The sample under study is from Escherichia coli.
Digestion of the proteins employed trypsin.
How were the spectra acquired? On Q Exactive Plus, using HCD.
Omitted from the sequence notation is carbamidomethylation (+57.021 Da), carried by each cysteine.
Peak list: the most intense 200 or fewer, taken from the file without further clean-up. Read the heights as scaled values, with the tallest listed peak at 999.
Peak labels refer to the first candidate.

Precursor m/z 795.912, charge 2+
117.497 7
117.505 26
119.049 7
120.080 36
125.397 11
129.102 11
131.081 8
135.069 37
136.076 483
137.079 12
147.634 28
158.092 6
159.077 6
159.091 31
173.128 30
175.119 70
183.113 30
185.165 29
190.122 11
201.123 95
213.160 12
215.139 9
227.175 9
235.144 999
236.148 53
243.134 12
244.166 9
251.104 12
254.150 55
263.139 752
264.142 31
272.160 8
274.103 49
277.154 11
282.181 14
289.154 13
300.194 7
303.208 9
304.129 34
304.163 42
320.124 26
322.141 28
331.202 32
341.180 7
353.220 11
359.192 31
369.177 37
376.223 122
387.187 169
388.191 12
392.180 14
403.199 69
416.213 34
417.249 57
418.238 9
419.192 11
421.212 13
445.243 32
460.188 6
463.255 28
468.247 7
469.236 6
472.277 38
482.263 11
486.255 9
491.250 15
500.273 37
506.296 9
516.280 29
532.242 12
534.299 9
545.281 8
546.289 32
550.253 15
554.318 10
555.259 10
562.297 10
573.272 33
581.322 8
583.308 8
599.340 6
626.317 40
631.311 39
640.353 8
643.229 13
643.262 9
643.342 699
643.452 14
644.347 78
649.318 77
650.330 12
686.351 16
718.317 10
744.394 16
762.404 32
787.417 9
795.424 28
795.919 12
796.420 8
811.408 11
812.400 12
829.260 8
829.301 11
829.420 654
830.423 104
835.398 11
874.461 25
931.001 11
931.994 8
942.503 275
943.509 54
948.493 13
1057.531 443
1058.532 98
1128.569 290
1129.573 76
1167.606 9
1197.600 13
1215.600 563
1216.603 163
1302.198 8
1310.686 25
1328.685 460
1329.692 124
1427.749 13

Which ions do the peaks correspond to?
131.081 [SA-CO internal], 136.076 [immonium Y], 137.079 [immonium Y isotope], 158.092 [y_1-NH3], 159.077 [SA internal], 159.091 [immonium W], 173.128 [LS-CO internal], 175.119 [y_1], 183.113 [LS-H2O internal], 185.165 [VL-CO internal], 201.123 [LS internal], 213.160 [VL internal], 215.139 [EL-CO internal], 235.144 [a_2], 236.148 [a_2 isotope], 243.134 [EL internal], 254.150 [LSA-H2O internal], 263.139 [b_2], 264.142 [b_2 isotope], 272.160 [LSA internal], 274.103 [SAD internal], 282.181 [VLS-H2O internal], 300.194 [VLS internal], 304.163 [y_2], 376.223 [b_3], 387.187 [LSAD internal], 388.191 [LSAD internal isotope], 417.249 [y_3], 445.243 [b_4-H2O], 463.255 [b_4], 516.280 [b_5-H2O], 546.289 [y_4], 626.317 [y_5-NH3], 631.311 [b_6-H2O], 643.342 [y_5], 644.347 [y_5 isotope], 649.318 [b_6], 744.394 [b_7-H2O], 762.404 [b_7], 811.408 [y_6-H2O], 812.400 [y_6-NH3], 829.420 [y_6], 830.423 [y_6 isotope], 942.503 [y_7], 943.509 [y_7 isotope], 1057.531 [y_8], 1058.532 [y_8 isotope], 1128.569 [y_9], 1129.573 [y_9 isotope], 1197.600 [y_10-H2O], 1215.600 [y_10], 1216.603 [y_10 isotope], 1310.686 [y_11-H2O], 1328.685 [y_11], 1329.692 [y_11 isotope], 1427.749 [y_12]

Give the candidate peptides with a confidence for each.
YVLSADIWPELER
Match probability: 0.99

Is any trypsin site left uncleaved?
No missed sites.

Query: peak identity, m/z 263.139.
You are looking at b_2 at m/z 263.139, which corresponds to the first 2 residues (YV), charge 1+.

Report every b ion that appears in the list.
b2, b3, b4, b6 and b7.